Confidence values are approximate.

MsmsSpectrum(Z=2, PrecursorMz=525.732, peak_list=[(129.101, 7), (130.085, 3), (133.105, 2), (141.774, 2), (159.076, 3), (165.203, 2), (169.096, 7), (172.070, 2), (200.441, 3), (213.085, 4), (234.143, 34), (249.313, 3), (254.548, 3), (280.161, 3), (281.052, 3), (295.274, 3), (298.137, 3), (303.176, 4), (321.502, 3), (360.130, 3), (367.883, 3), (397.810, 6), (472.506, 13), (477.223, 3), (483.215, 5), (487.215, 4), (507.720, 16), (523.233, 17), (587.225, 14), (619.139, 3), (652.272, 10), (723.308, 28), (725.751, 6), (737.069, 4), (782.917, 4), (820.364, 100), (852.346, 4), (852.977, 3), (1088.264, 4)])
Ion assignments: y1-H2O 129.101, y1-NH3 130.085, internal PA 169.096, b2-H2O 213.085, y2 234.143, internal PAE 298.137, y5 523.233, internal PAESSD 587.225, y6 652.272, y7 723.308, y8 820.364
Possible peptides:
1. [Acetyl]-STPAESSDSK, 0.99
PTMs: acetylation on the N-terminus
Formula: C41H67N11O21
Share of listed intensity explained: 66%
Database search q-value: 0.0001
Measured neutral mass: 1049.449 Da

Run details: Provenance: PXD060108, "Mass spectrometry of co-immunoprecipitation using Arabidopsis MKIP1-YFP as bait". Source organism: Arabidopsis thaliana. Experimental condition: strain: Col-0; extract: anti-YFP co-immunoprecipitate. Protease for the digest: trypsin. Spectrometer: Q Exactive. Fragments with a clear isotope pattern were recalculated as singly charged ions.